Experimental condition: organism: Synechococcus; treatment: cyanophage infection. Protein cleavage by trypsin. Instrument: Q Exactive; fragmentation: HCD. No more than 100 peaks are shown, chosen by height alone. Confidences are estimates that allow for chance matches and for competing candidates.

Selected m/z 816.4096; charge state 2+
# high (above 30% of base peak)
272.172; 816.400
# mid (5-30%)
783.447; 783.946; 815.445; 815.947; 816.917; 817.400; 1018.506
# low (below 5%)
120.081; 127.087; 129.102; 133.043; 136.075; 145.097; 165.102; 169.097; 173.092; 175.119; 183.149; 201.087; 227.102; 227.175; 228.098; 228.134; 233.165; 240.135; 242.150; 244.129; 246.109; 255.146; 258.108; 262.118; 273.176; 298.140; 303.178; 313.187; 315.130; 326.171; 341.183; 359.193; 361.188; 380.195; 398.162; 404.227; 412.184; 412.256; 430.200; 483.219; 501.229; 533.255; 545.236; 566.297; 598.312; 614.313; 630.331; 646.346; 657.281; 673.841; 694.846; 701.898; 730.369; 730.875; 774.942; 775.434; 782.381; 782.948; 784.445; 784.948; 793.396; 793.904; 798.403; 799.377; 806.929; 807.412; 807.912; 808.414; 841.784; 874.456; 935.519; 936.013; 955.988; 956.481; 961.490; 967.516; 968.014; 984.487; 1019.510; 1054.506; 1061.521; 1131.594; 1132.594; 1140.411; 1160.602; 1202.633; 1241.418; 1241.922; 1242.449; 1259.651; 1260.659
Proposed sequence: TAAEGAIGSYIH[+57.0215]TGAR
Confidence: fairly confident, 90%
Error: -1.0 ppm
Matched intensity: 16%
Backbone bonds with an ion: 12 of 15
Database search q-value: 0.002
Measured neutral mass: 1630.805 Da
Fragment ions: 136.075 is imm. Y, 145.097 is a2+, 173.092 is b2+, 175.119 is y1+, 242.150 is internal-GAI, 244.129 is b3+, 258.108 is internal-AEG, 303.178 is y3+, 404.227 is y4+, 412.184 is b5-H2O+, 430.200 is b5+, 483.219 is b6-H2O+, 501.229 is b6+, 566.297 is y10++, 598.312 is y5+, 614.313 is b7+, 630.331 is y12++, 694.846 is y13++, 730.369 is y14++, 730.875 is y14++ M+1, 807.412 is precursor-H2O++, 807.912 is precursor-H2O++ M+1, 808.414 is precursor-H2O++ M+2, 874.456 is y7+, 961.490 is y8+, 1018.506 is y9+, 1019.510 is y9+ M+1, 1131.594 is y10+, 1132.594 is y10+ M+1, 1202.633 is y11+, 1259.651 is y12+, 1260.659 is y12+ M+1